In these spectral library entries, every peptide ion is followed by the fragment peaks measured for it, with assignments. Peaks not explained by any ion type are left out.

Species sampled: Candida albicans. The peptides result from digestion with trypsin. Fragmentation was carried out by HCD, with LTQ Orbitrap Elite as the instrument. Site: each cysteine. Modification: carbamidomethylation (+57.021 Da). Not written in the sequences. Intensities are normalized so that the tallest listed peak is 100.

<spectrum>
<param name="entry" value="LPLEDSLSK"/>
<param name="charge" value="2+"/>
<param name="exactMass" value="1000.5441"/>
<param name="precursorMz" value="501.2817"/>
<masses>102.056 129.103 130.087 147.114 183.150 211.145 216.136 234.146 314.100 332.111 340.189 347.233 434.264 444.740 445.197 455.219 542.252 549.292 627.338 655.333 660.322 678.334 773.412 791.419 870.456 888.472</masses>
<heights>16 65 31 59 89 45 12 37 4 6 10 5 17 100 4 13 7 19 6 5 8 60 4 71 4 35</heights>
<ion>"immonium E" "y1-H2O" "y1-NH3" "y1" "a2" "b2" "y2-H2O" "y2" "internal EDS-H2O" "internal EDS" "internal PLE" "y3" "y4" "y8 2+" "internal LEDS" "internal PLED" "internal PLEDS" "y5" "a6" "b6" "y6-H2O" "y6" "y7-H2O" "y7" "y8-H2O" "y8"</ion>
</spectrum>
Match confidence: 99%